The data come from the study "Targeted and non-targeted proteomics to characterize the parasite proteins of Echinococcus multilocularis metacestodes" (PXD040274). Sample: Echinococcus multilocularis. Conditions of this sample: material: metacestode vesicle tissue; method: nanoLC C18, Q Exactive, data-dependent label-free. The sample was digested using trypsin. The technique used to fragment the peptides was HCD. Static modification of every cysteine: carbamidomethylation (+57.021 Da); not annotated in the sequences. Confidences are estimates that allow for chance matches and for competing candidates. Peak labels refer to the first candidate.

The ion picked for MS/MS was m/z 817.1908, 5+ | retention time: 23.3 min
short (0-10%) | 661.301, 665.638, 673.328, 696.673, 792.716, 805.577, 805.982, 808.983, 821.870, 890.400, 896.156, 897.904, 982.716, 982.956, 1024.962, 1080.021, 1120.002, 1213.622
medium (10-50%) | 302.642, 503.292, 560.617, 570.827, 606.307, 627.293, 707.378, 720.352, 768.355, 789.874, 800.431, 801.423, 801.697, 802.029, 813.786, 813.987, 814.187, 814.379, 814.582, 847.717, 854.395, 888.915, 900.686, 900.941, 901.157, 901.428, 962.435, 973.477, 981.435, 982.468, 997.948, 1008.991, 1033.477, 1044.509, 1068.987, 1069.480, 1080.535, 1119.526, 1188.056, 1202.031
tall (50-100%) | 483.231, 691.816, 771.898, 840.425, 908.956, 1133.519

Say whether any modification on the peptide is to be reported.
No, none.

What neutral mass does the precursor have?
It comes to 4080.918 Da, via (m/z − 1.00728) × 5.

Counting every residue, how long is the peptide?
37 residues long.

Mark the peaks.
[(840.425, "y15++"), (1133.519, "b21++"), (483.231, "b4+"), (771.898, "y14++"), (691.816, "b12++"), (908.956, "y16++"), (606.307, "y16+++"), (707.378, "y13++"), (813.987, "parent-NH3^5 M+1"), (814.187, "parent-NH3^5 M+2"), (570.827, "y10++"), (800.431, "y7+"), (813.786, "parent-NH3^5"), (962.435, "b17++"), (560.617, "y15+++"), (854.395, "b15++"), (1069.480, "b20++ M+1"), (1044.509, "y19++"), (973.477, "y17++"), (802.029, "b22+++ M+1"), (1008.991, "y18++"), (1202.031, "b22++"), (789.874, "b14++"), (1068.987, "b20++"), (720.352, "y20+++"), (768.355, "b7+"), (1188.056, "y22++"), (1033.477, "b19++"), (801.697, "b22+++"), (888.915, "b16-H2O++"), (997.948, "b18++"), (981.435, "b27+++"), (627.293, "b11++"), (503.292, "y4+"), (897.904, "b16++"), (1080.021, "y20++"), (665.638, "b18+++"), (890.400, "b24+++"), (696.673, "y19+++"), (1024.962, "b19-NH3++")]

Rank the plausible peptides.
RPNDVGEREAEEPVESEAAAEHHESGEAIRPAEVTQR (99%)

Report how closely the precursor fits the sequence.
That is an error of +1.3 ppm, since the calculated m/z is 817.1897.

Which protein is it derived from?
Expressed conserved protein (EmuJ_000412500, A0A068Y422), residues 36 to 72.

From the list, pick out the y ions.
y4, y7, y10, y13, y14, y15, y16, y17, y18, y19, y20 and y22.

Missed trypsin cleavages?
1, on the C-terminal side of R8.